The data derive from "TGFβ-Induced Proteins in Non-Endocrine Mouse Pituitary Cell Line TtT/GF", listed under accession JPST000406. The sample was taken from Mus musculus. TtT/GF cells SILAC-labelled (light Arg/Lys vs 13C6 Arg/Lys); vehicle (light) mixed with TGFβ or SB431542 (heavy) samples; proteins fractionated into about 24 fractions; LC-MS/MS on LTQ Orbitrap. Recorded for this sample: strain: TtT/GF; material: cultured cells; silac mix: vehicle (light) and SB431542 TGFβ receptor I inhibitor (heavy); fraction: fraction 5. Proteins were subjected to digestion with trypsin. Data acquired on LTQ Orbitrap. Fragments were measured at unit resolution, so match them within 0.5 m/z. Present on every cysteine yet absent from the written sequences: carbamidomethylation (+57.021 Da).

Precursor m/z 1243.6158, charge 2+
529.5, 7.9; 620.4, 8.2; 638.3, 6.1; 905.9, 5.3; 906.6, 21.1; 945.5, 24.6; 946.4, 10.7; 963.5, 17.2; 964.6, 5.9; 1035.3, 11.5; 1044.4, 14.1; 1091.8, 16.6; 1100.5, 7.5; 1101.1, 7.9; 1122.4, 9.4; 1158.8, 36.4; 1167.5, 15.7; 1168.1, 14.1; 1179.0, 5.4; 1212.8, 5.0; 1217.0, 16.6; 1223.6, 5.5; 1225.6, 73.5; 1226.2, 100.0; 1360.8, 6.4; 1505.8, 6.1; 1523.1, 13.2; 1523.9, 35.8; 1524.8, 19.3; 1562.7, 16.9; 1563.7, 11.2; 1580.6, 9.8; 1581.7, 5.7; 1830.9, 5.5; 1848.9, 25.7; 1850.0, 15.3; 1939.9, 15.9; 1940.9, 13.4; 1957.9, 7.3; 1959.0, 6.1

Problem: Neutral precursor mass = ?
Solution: Multiplying (m/z − 1.00728) by 2 gives a neutral mass of 2485.217 Da.

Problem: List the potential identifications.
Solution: ENGVTHPIDYHTTDYVDEIK(+6.02)K(+6.02)
Assignment confidence: 0.99

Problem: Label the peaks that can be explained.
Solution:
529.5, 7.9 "y4"; 620.4, 8.2 "b6-H2O"; 638.3, 6.1 "b6"; 905.9, 5.3 "n/a"; 906.6, 21.1 "y7"; 945.5, 24.6 "b9-H2O"; 946.4, 10.7 "n/a"; 963.5, 17.2 "b9"; 964.6, 5.9 "b9 M+1"; 1035.3, 11.5 "n/a"; 1044.4, 14.1 "y17++ or b18++"; 1091.8, 16.6 "n/a"; 1100.5, 7.5 "b19++"; 1101.1, 7.9 "n/a"; 1122.4, 9.4 "y9 or y19++"; 1158.8, 36.4 "b20-H2O++"; 1167.5, 15.7 "b20++"; 1168.1, 14.1 "n/a"; 1179.0, 5.4 "y20++"; 1212.8, 5.0 "n/a"; 1217.0, 16.6 "n/a"; 1223.6, 5.5 "y10"; 1225.6, 73.5 "n/a"; 1226.2, 100.0 "n/a"; 1360.8, 6.4 "y11"; 1505.8, 6.1 "y12-H2O"; 1523.1, 13.2 "n/a"; 1523.9, 35.8 "y12"; 1524.8, 19.3 "y12 M+1"; 1562.7, 16.9 "b14-H2O"; 1563.7, 11.2 "n/a"; 1580.6, 9.8 "b14"; 1581.7, 5.7 "b14 M+1"; 1830.9, 5.5 "y15-H2O"; 1848.9, 25.7 "y15"; 1850.0, 15.3 "y15 M+1"; 1939.9, 15.9 "b17-H2O"; 1940.9, 13.4 "n/a"; 1957.9, 7.3 "b17"; 1959.0, 6.1 "b17 M+1"

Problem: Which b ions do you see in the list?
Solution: b6, b9, b14, b17, b19 and b20.

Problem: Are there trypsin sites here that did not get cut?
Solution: There are none.